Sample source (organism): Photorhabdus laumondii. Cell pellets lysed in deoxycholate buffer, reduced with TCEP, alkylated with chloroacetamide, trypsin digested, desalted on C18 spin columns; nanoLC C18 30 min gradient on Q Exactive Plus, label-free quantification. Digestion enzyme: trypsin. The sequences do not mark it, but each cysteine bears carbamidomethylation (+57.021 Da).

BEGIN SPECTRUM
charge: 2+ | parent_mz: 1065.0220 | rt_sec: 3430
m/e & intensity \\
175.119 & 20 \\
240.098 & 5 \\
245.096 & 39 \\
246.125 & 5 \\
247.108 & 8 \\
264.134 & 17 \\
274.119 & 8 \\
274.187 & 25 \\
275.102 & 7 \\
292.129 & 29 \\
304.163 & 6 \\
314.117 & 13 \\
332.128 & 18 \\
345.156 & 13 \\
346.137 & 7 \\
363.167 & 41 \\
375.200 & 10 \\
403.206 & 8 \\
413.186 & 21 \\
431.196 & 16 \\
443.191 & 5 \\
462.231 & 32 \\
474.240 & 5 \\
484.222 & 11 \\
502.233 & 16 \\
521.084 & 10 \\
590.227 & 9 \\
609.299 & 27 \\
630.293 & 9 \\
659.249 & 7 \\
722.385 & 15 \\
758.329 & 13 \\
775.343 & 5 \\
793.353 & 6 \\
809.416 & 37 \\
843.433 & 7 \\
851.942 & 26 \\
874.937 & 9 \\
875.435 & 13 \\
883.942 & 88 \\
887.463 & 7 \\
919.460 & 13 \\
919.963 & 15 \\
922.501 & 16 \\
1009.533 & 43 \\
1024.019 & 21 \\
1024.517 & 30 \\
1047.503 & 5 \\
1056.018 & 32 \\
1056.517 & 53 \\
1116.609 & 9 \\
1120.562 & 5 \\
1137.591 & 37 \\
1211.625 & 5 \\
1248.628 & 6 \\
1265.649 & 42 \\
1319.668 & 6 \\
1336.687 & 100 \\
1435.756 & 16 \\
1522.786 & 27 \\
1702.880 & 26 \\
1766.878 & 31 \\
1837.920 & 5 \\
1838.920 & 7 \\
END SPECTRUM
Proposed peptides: {"QYAPM[+15.9949]SVAQQSLSLFSAER": "very strong"}
Elemental formula: C92H145N25O31S | Theoretical neutral mass: 2128.0259 Da | Precursor error: +1.7 ppm | Explained intensity: 84% | Cleavages seen: 16 of 18 | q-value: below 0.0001 | Taxon: Photorhabdus laumondii | Measured neutral mass: 2128.029 Da | Order not shown by the fragments: Q1-Y2, P4-M5
Assigned peaks:
- 175.12: y1 +R
- 304.16: y2 +E
- 375.20: y3 +A
- 462.23: y4 +S
- 609.30: y5 +F
- 722.39: y6 +L
- 809.42: y7 +S
- 922.50: y8 +L
- 1009.53: y9 +S
- 1137.59: y10 +Q
- 1265.65: y11 +Q
- 1336.69: y12 +A
- 1435.76: y13 +V
- 1522.79: y14 +S
- 1766.88: y16 +PM[+15.9949]
- 883.94: y16 2+
- 1837.92: y17 +A
- 919.46: y17 2+
- 292.13: b2 +QY
- 363.17: b3 +A
- 793.35: b7
- 1120.56: y10-NH3
- 1248.63: y11-NH3
- 1319.67: y12-NH3
- 1702.88: y16-CH4SO
- 851.94: y16-CH4SO 2+
- 874.94: y16-H2O 2+
- 875.44: y16-NH3 2+
- 887.46: y17-CH4SO 2+
- 274.12: b2-H2O
- 275.10: b2-NH3
- 345.16: b3-H2O
- 346.14: b3-NH3
- 443.19: b4-NH3
- 590.23: b5-NH3
- 630.29: b6-CH4SO
- 775.34: b7-H2O
- 264.13: a2
- 1056.02: precursor-H2O 2+
- 1056.52: precursor-NH3 2+
- 245.10: int(PM[+15.9949])
- 314.12: int(PM[+15.9949]S-H2O)
- 332.13: int(PM[+15.9949]S)
- 431.20: int(PM[+15.9949]SV)
- 502.23: int(PM[+15.9949]SVA)
- 919.96: y17 2+ 13C
- 1838.92: y17 13C